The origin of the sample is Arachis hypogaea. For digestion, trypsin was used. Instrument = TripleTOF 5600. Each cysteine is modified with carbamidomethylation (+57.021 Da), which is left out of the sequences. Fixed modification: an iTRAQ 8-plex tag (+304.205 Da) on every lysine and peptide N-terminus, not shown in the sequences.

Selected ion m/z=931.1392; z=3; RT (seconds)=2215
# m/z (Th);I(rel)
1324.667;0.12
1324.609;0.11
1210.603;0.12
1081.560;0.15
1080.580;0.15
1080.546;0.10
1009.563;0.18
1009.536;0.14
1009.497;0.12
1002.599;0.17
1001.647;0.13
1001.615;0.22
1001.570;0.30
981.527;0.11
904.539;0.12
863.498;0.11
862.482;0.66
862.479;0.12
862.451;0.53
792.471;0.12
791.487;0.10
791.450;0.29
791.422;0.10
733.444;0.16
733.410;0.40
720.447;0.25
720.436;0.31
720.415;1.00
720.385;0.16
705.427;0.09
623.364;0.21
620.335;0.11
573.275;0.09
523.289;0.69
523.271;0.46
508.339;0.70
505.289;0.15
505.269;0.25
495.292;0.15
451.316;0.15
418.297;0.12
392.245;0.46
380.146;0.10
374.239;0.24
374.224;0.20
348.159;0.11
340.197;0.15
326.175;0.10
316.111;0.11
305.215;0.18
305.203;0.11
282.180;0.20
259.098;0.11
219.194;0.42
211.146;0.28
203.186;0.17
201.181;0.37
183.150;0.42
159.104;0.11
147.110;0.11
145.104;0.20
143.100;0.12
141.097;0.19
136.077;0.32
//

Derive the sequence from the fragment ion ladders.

From precursor m/z 931.1392 and charge 3+, the neutral mass comes to 2790.396 Da.

Reading from the C-terminal end, the y series starts at water plus a proton (19.018):
y1 451.316: +432.298 = K(+304.21)
y2 508.339: +57.023 = G
y3 623.364: +115.025 = D
y4 720.415: +97.051 = P
y5 791.450: +71.035 = A
y6 904.539: +113.089 = L/I
MH+ minus the last y ion: 1886.86 = a gap, left open

b ladder (N-terminus first), start = proton (1.007):
b1 392.245: +391.238 = S with the terminal +304.21
b2 523.289: +131.044 = M
b3 620.335: +97.046 = P
b4 733.410: +113.075 = L/I
b5 862.451: +129.041 = E
b6 1009.536: +147.085 = F
b7 1080.580: +71.044 = A

Joining the ladders at b 1080.580 and y 904.539: 807.29 = a gap, left open

What the steps support is SMPLEFA<807.29>LAPDGK; they leave the rest open. I and L are not distinguished.

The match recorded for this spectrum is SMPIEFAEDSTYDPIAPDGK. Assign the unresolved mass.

- EDSTYDP: calculated 807.292, observed 807.29
Total: 2790.388 Da calculated, 2790.396 Da from the precursor.

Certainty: 99%
Marked peaks:
y1: 451.316
y2: 508.339
y3: 623.364
y4: 720.415
y5: 791.450
y6: 904.539
b1: 392.245
b2: 523.289
b3: 620.335
b4: 733.410
b5: 862.451
b6: 1009.536
b7: 1080.580
b2-H2O: 505.269
a2: 495.292
a4: 705.427
a6: 981.527
int PIA: 282.180
int AED: 316.111
int TYD: 380.146
Imm-Y: 136.077